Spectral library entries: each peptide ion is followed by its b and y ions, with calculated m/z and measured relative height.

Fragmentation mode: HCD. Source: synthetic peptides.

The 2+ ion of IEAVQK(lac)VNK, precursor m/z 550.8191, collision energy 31
	147.113; 54 = y1
	243.134; 100 = b2
	261.156; 15 = y2
	314.171; 26 = b3
	344.703; 3 = y5^2
	360.224; 13 = y3
	371.211; 4 = b6^2
	413.239; 5 = b4
	420.745; 1 = b7^2
	541.298; 7 = b5
	560.340; 13 = y4
	688.399; 24 = y5
	741.414; 1 = b6
	787.467; 21 = y6
	858.504; 88 = y7
	987.547; 32 = y8

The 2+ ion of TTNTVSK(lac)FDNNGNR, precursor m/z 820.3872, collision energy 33
	175.119; 8 = y1
	203.103; 8 = b2
	289.162; 2 = y2
	317.146; 6 = b3
	346.183; 6 = y3
	418.193; 12 = b4
	460.226; 4 = y4
	517.262; 2 = b5
	574.269; 24 = y5
	689.296; 17 = y6
	836.365; 35 = y7
	1036.481; 20 = y8
	1123.513; 100 = y9
	1222.581; 25 = y10
	1323.629; 9 = y11
	1437.672; 8 = y12

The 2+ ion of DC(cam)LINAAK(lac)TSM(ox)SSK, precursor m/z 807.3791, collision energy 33
	147.113; 8 = y1
	234.145; 7 = y2
	321.177; 15 = y3
	468.212; 12 = y4
	555.244; 29 = y5
	656.292; 44 = y6
	856.408; 37 = y7
	927.445; 60 = y8
	998.482; 42 = y9
	1112.525; 100 = y10
	1225.609; 35 = y11
	1293.581; 6 = b11
	1338.693; 9 = y12